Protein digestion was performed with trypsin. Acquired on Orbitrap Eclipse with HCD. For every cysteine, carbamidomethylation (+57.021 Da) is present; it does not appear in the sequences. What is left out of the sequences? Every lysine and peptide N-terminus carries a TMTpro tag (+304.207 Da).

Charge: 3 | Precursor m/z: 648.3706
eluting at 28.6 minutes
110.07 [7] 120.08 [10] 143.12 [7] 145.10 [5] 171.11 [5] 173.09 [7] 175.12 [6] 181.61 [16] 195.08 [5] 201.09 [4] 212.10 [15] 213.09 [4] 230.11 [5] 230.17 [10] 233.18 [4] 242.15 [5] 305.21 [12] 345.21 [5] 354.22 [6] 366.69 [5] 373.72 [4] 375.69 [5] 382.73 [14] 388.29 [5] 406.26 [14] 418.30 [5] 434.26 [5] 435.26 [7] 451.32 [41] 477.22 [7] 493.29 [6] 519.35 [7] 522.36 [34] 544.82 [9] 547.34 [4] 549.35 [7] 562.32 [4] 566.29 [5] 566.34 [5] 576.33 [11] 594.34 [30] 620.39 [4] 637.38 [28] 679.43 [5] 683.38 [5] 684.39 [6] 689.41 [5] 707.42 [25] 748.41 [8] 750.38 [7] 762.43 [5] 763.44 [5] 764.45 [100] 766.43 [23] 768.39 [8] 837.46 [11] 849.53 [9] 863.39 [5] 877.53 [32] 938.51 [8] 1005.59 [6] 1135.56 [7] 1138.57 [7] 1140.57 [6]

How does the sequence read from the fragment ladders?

At charge 3+, a precursor m/z of 648.3706 gives a neutral mass of 1942.090 Da.

y series, C-terminal residue first, counted from water plus a proton (19.018):
y1 451.32: +432.30 = K(+304.21)
y2 522.36: +71.04 = A
y3 637.38: +115.02 = D
y4 766.43: +129.05 = E
y5 837.46: +71.03 = A
y6 938.51: +101.05 = T
From the last y ion to the whole peptide (MH+): 1004.59 = an unread stretch

Reading from the N-terminal end, the b series starts at a proton (1.007):
b1 406.26: +405.25 = T with the terminal +304.21
b2 493.29: +87.03 = S
b3 594.34: +101.05 = T
b4 707.42: +113.08 = L/I
b5 764.45: +57.03 = G
b6 877.53: +113.08 = L/I
b7 1005.59: +128.06 = Q

The match is TSTLGLQTAEDAK (calculated mass 1942.087 Da). These steps cannot tell L from I.

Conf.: firm, 99%
Matched peaks: y1 451.32; y2 522.36; y3 637.38; y4 766.43; y5 837.46; y6 938.51; b1 406.26; b2 493.29; b3 594.34; b4 707.42; b5 764.45; b6 877.53; b7 1005.59; y4-H2O 748.41; b3-H2O 576.33; b4-H2O 689.41; a3 566.34; a4 679.43; a6 849.53; int(LG-CO) 143.12; int(TA-CO) 145.10; int(LG) 171.11; int(TA) 173.09; int(AE) 201.09; int(QT-H2O) 212.10; int(QT) 230.11; int(LQ) 242.15; tag ion 305.21